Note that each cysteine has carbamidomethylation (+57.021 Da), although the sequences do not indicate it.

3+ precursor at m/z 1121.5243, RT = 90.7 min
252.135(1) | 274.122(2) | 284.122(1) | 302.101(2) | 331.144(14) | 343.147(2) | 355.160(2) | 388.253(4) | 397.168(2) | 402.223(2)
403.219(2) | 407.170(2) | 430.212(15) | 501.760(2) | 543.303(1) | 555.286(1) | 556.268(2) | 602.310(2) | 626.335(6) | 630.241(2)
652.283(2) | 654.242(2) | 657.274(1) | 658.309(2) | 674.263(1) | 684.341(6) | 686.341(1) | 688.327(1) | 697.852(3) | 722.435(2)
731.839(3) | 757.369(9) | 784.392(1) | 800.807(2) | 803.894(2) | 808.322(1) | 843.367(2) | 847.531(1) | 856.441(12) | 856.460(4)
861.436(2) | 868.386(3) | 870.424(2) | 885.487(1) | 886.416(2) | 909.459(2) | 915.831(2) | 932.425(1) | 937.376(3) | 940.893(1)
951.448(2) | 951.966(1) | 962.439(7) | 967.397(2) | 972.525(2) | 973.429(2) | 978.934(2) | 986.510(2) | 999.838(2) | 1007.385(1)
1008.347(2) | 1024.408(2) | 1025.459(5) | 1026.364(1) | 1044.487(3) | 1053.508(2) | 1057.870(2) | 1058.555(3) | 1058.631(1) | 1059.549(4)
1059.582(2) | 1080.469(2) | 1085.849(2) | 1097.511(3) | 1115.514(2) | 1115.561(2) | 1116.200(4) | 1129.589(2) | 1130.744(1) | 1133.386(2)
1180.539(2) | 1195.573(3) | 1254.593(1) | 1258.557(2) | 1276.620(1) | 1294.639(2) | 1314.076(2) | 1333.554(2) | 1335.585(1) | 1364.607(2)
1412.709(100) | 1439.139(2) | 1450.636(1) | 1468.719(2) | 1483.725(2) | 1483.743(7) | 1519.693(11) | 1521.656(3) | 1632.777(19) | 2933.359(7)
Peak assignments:
y4	388.253
y10	1058.555
y11 +A	1129.589
y14 +PGE	1412.709
y15 +A	1483.743
y28	2933.359
b3 +CGL	331.144
b4 +V	430.212
b6 +PV	626.335
b7 +M	757.369
b8 +V	856.441
b11 +EQY	1276.620
b14 +DAG	1519.693
b15 +L	1632.777
y14-H2O++	697.852
y23-H2O++	1180.539
precursor-H2O+++	1115.514
internal LC	274.122
internal PGE	284.122
internal APGE	355.160
internal PVMVEQ	684.341
Likeliest peptide: CGLVPVMVEQYDAGLCSAPGEASSYYAVAVAK, probability 90%
Error: -4.7 ppm | Explained intensity: 59% | Bonds covered: 13 of 31 | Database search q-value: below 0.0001 | Observed mass: 3361.551 Da | Residues whose order the peaks leave open: C1-L3, P5-V6, E9-Y11, D12-G14, C16-S17, P19-E21, S23-V28, A29-K32

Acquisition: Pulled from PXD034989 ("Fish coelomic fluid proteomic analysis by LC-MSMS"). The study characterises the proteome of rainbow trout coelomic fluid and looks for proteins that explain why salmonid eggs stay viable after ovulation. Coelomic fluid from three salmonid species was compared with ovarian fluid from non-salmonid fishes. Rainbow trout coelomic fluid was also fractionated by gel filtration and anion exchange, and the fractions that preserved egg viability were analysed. The proteins were cleaved with trypsin. Run on timsTOF Pro.